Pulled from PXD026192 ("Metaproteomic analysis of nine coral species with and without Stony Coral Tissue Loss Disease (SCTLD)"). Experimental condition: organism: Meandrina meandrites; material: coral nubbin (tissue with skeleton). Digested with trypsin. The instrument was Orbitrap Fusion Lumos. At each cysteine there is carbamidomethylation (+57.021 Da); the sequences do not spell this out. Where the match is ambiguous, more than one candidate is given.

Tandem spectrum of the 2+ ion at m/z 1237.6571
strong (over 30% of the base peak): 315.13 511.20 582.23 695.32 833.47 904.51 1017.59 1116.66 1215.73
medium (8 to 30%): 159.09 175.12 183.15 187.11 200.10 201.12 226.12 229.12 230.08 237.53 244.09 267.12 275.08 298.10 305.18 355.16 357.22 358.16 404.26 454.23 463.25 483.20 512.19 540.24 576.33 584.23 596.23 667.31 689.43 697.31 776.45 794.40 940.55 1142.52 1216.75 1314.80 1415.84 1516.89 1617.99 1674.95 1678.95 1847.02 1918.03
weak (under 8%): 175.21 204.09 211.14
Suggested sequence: AQDIEAGDGTTTVVVIAGSLLSASAK, near certain
Modifications: none
Elemental formula: C105H180N28O40
Calculated mass: 2473.2912 Da
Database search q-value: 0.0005
Residues the ladder does not order: A1-Q2, I4-E5, G7-D8, G9-T10, S22-A23, S24-K26
Assignments: b2 at 200.10, y2-17 at 201.12, int DI at 229.12, int GDG at 230.08, int QD at 244.09, b3-17 at 298.10, y3 at 305.18, b3 at 315.13, int DIE at 358.16, y5 at 463.25, b5-17 at 540.24, y6 at 576.33, b7-18 at 667.31, y7 at 689.43, y8 at 776.45, y9 at 833.47, y10 at 904.51, y11 at 1017.59, y12 at 1116.66, y13 at 1215.73, y14 at 1314.80, y15 at 1415.84, y16 at 1516.89, y18 at 1674.95, y20 at 1847.02, y21 at 1918.03